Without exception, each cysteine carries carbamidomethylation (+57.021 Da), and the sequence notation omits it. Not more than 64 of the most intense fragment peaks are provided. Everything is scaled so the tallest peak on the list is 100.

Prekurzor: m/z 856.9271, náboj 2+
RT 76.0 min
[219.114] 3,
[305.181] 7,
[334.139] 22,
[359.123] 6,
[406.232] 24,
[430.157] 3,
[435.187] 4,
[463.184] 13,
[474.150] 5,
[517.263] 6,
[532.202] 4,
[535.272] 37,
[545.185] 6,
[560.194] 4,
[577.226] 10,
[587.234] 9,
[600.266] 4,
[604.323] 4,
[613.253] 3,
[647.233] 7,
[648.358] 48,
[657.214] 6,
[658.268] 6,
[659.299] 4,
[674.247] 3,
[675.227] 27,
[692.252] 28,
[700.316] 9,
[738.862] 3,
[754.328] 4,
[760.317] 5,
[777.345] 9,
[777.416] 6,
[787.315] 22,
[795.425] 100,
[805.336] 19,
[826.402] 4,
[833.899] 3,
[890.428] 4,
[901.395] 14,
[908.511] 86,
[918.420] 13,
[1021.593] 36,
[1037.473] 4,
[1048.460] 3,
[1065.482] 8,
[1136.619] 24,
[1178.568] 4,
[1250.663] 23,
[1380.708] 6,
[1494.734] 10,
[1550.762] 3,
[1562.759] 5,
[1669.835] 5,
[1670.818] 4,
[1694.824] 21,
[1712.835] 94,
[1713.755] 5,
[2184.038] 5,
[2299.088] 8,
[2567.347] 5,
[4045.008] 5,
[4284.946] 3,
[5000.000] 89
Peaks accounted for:
* 219.114 = b2+
* 305.181 = y3+
* 334.139 = b3+
* 406.232 = y4+
* 430.157 = internal ADEN
* 435.187 = a4+
* 463.184 = b4+
* 474.150 = internal DEND
* 517.263 = y5-H2O+
* 535.272 = y5+
* 560.194 = b5-NH3+
* 577.226 = b5+
* 648.358 = y6+
* 674.247 = b6-H2O+
* 675.227 = b6-NH3+
* 692.252 = b6+
* 738.862 = y13-H2O++
* 777.345 = a7+
* 777.416 = y7-H2O+
* 795.425 = y7+
* 805.336 = b7+
* 890.428 = a8+
* 901.395 = b8-NH3+
* 908.511 = y8+
* 918.420 = b8+
* 1021.593 = y9+
* 1048.460 = b9-NH3+
* 1065.482 = b9+
* 1136.619 = y10+
* 1178.568 = b10+
* 1250.663 = y11+
* 1494.734 = y13+
* 1712.835 = p+
Candidate: FADENDLLFLETSAK
Estimated confidence: 99%
Formula: C77H117N17O27
Calculated mass: 1711.8305 Da
Error: +5.3 ppm
Share of listed intensity explained: 72%
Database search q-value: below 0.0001
Order not fixed by the main ion series: F1-A2, S13-K15

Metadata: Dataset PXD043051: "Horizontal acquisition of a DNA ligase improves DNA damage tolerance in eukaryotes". Taxonomy: Adineta vaga. Sample conditions: material: whole animal soluble protein extract. Cleavage enzyme: trypsin. Measurements were performed with timsTOF Pro as the instrument.